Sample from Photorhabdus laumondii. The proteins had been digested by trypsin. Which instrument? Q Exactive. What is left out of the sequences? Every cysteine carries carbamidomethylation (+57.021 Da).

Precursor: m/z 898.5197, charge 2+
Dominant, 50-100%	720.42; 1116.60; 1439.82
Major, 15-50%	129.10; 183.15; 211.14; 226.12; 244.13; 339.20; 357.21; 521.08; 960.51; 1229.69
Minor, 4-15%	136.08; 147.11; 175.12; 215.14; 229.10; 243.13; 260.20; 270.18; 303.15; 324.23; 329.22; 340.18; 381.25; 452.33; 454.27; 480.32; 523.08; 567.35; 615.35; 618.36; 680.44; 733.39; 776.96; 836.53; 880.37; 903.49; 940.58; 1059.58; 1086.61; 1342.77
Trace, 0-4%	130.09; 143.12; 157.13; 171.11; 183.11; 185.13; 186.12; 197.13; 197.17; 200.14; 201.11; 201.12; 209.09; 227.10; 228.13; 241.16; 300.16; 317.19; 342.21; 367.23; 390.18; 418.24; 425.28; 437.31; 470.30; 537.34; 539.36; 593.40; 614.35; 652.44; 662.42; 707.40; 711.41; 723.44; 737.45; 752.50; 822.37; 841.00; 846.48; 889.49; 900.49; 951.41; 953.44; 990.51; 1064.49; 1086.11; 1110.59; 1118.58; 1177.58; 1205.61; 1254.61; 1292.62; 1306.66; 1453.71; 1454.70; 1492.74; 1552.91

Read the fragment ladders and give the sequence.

With m/z 898.5197 and charge 2+, the precursor has a neutral mass of 1795.025 Da.

The y ions, taken from the C-terminus, build up from water plus a proton (19.018):
y1 175.12: +156.10 = R
y3 317.19: +142.07 = a gap consistent with A + A
y4 418.24: +101.05 = T
y6 618.36: +200.12 = a mass that would fit L/I + S, or T + V
y7 733.39: +115.03 = D
y9 903.49: +170.10 = a mass that would fit A + V, or G + L/I
y10 960.51: +57.02 = G
y11 1059.58: +99.07 = V
y12 1116.60: +57.02 = G
y13 1229.69: +113.09 = L/I
y14 1342.77: +113.08 = L/I
y15 1439.82: +97.05 = P
y16 1552.91: +113.09 = L/I
Remaining mass between the last y ion and MH+: 243.12 = a mass that would fit D + K, or R + S

The b series goes from the N-terminus, and its starting value is a proton (1.007):
b2 244.13: +243.12 = a mass that would fit D + K, or R + S
b3 357.21: +113.08 = L/I
b4 454.27: +97.06 = P
b5 567.35: +113.08 = L/I
b6 680.44: +113.09 = L/I
b7 737.45: +57.01 = G
b8 836.53: +99.08 = V

Combined: [243.12 Da]LPLLGVG[170.10 Da]D[200.12 Da]T[142.07 Da]R. These steps give only the mass of each gap. Any L could be I.

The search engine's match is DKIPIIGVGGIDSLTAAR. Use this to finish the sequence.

243.12 = DK (calculated 243.122)
170.10 = GI (calculated 170.106)
200.12 = SL (calculated 200.116)
142.07 = AA (calculated 142.074)
Whole peptide: calculated 1795.020 Da, measured 1795.025.

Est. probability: 99%
Peak labels: 143.12 internal IG-CO; 171.11 internal IG; 175.12 y1; 183.11 internal SL-H2O; 183.15 internal IP-CO; 197.13 internal LT-H2O; 201.12 internal SL; 211.14 internal IP; 215.14 internal LT; 226.12 b2-H2O; 227.10 b2-NH3; 228.13 internal GGI; 244.13 b2; 270.18 internal IGV; 317.19 y3; 324.23 internal IPI; 329.22 a3; 339.20 b3-H2O; 340.18 b3-NH3; 357.21 b3; 381.25 internal PIIG; 418.24 y4; 437.31 internal IPII; 452.33 internal KIPI; 454.27 b4; 480.32 internal PIIGV; 537.34 internal PIIGVG; 539.36 a5; 567.35 b5; 615.35 y13 2+; 618.36 y6; 652.44 a6; 662.42 b6-H2O; 680.44 b6; 711.41 y15-H2O 2+; 720.42 y15 2+; 733.39 y7; 737.45 b7; 776.96 y16 2+; 836.53 b8; 841.00 y17 2+; 903.49 y9; 960.51 y10; 1059.58 y11; 1116.60 y12; 1229.69 y13; 1342.77 y14; 1439.82 y15; 1552.91 y16